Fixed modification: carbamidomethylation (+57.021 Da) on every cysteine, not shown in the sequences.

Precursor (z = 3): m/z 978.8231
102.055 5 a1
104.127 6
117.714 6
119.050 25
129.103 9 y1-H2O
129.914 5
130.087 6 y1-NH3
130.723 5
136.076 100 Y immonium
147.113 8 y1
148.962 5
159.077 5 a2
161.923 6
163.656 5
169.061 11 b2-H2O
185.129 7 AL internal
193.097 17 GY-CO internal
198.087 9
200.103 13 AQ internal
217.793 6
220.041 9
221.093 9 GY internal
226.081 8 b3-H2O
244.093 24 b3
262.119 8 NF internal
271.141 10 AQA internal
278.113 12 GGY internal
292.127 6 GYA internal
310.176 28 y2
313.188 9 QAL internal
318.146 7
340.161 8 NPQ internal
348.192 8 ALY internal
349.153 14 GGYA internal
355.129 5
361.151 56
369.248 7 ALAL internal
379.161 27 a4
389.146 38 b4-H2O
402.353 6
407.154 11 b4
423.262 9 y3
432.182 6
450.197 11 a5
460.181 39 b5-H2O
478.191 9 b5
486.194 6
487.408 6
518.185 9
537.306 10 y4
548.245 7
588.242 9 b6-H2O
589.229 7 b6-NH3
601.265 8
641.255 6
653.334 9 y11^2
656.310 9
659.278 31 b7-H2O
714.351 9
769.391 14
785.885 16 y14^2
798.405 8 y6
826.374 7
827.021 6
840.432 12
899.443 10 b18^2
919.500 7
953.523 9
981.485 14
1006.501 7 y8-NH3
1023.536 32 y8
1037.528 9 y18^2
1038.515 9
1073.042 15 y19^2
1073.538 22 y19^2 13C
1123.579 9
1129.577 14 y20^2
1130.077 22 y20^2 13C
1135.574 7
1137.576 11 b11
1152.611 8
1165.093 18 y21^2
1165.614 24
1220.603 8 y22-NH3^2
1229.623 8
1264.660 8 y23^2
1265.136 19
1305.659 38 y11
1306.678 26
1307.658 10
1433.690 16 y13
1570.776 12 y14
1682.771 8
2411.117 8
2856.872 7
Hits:
1. EGGYAQALALYVQHGAPANPQNFNIYK | 99%
Mods: none
Chemical formula: C134H196N36O39
Calculated monoisotopic mass: 2933.4460 Da
Precursor error: +0.5 ppm
Share of listed intensity explained: 65%
Cleavages seen: 18 of 26
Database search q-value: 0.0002
Source protein: Intraflagellar transport protein 172 homolog (Ift172, Q6VH22)
Protein positions: 1456-1482
Organism: Mus musculus
Precursor neutral mass: 2933.447 Da

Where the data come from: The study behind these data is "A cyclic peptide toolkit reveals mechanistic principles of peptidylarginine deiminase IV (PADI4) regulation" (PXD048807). The sample was prepared from Mus musculus. Conditions of this sample: strain: E14 mouse embryonic stem cells; material: cell lysate; genotype: stable expression of human PADI4; extract: cyclic peptide pull-down. The peptides come from proteins digested with trypsin. Acquisition details: instrument Q Exactive, fragmentation HCD.